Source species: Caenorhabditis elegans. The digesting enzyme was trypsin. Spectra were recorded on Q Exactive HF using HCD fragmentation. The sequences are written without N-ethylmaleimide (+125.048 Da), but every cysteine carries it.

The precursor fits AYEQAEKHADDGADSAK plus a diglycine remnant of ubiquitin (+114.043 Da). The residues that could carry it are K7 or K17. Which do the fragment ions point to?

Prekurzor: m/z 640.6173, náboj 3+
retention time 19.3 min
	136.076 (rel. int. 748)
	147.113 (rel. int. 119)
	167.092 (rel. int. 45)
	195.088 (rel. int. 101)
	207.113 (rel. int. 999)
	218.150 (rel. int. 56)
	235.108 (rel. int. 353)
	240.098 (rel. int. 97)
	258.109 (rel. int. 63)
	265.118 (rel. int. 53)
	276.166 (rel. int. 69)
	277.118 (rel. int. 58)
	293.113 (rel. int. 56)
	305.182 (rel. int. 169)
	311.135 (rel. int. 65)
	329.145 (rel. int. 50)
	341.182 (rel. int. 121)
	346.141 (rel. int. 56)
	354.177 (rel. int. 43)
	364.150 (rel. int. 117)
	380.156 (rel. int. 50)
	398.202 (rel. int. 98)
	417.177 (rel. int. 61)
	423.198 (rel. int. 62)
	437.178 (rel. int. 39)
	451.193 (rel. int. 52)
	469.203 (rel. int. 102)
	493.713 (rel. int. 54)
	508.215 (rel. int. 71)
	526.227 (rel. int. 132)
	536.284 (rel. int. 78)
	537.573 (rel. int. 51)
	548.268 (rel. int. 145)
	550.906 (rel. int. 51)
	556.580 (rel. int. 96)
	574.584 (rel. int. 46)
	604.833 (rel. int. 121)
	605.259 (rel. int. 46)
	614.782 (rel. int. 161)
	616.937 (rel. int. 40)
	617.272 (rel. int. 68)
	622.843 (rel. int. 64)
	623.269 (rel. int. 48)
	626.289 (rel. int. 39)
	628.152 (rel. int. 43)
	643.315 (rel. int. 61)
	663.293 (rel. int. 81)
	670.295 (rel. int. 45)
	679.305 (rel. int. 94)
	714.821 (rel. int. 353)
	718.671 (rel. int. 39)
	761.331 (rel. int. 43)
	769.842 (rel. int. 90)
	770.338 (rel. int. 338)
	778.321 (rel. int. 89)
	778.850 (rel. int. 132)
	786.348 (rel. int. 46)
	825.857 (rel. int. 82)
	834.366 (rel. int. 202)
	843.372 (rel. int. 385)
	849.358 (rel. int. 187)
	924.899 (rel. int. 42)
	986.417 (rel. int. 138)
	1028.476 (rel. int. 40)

AYEQAEK(gg)HADDGADSAK, modified at K7. y3 at 305.182, y6 at 548.268 and y9 at 849.358 will fit K7 but will not fit K17.

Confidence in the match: 99%
What each peak is: 136.076 is imm. Y, 147.113 is y1, 207.113 is a2, 218.150 is y2, 235.108 is b2, 240.098 is EQ-H2O internal, 258.109 is EQ internal, 265.118 is YE-CO internal, 293.113 is YE internal, 305.182 is y3, 311.135 is EQA-H2O internal, 329.145 is EQA internal, 346.141 is b3-H2O, 364.150 is b3, 493.713 is y10(2+), 548.268 is y6, 614.782 is y11(2+), 616.937 is y16(3+), 617.272 is y16(3+) iso1, 663.293 is y7, 670.295 is y12-H2O(2+), 679.305 is y12(2+), 714.821 is y13(2+), 769.842 is y14-H2O(2+), 770.338 is y14-NH3(2+), 778.321 is y8, 778.850 is y14(2+), 834.366 is y15-H2O(2+), 843.372 is y15(2+), 849.358 is y9, 924.899 is y16(2+), 986.417 is y10